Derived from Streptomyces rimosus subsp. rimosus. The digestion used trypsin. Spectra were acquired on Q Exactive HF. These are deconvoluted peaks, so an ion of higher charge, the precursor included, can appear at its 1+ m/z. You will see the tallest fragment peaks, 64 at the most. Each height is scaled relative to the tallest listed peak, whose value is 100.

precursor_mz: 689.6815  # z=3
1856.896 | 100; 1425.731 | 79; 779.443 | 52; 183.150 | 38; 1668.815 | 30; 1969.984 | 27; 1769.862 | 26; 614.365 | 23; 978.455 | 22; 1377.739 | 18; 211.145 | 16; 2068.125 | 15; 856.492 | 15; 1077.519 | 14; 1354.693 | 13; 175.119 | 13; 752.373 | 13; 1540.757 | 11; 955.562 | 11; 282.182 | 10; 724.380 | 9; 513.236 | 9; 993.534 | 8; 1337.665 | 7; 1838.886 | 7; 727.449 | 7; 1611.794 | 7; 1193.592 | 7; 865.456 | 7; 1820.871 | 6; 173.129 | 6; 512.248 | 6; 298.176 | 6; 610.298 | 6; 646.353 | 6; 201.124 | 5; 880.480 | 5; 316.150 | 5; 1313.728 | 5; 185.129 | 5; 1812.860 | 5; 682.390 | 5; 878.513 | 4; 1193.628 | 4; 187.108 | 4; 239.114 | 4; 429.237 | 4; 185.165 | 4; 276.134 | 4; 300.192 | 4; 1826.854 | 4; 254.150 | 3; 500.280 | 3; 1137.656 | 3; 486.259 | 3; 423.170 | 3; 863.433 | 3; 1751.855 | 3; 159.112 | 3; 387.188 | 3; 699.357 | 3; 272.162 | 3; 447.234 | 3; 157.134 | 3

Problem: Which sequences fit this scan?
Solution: PLSTGADAPTFERPGFTFR (confidence 99%)

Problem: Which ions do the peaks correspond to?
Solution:
- y17, 1856.896
- y12, 1425.731
- a2, 183.150
- y15, 1668.815
- y18, 1969.984
- y16, 1769.862
- b2, 211.145
- y11, 1354.693
- y1, 175.119
- y13, 1540.757
- y6, 724.380
- y11-NH3, 1337.665
- y17-H2O, 1838.886
- y14, 1611.794
- internal-LS-CO, 173.129
- b3, 298.176
- y5-NH3, 610.298
- internal-LS, 201.124
- y7, 880.480
- y16-H2O, 1751.855

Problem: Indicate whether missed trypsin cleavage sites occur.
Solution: None were missed.

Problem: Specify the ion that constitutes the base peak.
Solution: The ion y17 gives the peak at m/z 1856.896; it corresponds to the last 17 residues (STGADAPTFERPGFTFR), charge 1+.

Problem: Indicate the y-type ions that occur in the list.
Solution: y1, y6, y7, y11, y12, y13, y14, y15, y16, y17 and y18.